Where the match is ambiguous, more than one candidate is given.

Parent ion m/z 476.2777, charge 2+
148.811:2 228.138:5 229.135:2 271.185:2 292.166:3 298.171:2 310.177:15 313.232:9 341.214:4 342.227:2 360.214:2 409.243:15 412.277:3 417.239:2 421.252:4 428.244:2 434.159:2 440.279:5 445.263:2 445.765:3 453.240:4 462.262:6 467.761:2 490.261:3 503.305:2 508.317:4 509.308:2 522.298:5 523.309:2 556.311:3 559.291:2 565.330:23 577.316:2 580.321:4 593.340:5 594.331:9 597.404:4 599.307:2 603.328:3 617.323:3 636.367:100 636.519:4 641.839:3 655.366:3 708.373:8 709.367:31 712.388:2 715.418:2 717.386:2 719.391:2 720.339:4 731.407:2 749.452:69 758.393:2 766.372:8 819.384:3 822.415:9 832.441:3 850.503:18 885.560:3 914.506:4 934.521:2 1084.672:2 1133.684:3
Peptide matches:
1) TITLNVYK, probability 75%
2) TTILNVYK, probability 15%
Observed mass: 950.541 Da
What each peak is (top candidate): y5 (636.367) | y7 (850.503) | y2 (310.177) | y3 (409.243) | y2-H2O (292.166) | y6-H2O++ (360.214) | b3-H2O (298.171) | p-NH3++ (467.761) | y7-NH3++ (417.239)

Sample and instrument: The sample originates from Homo sapiens. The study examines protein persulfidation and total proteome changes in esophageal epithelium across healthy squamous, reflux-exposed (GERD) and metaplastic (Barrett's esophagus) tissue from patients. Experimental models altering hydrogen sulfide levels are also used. Recorded for this sample: material: esophageal biopsy. Cleavage enzyme: trypsin. What were the spectra measured on? timsTOF Pro 2.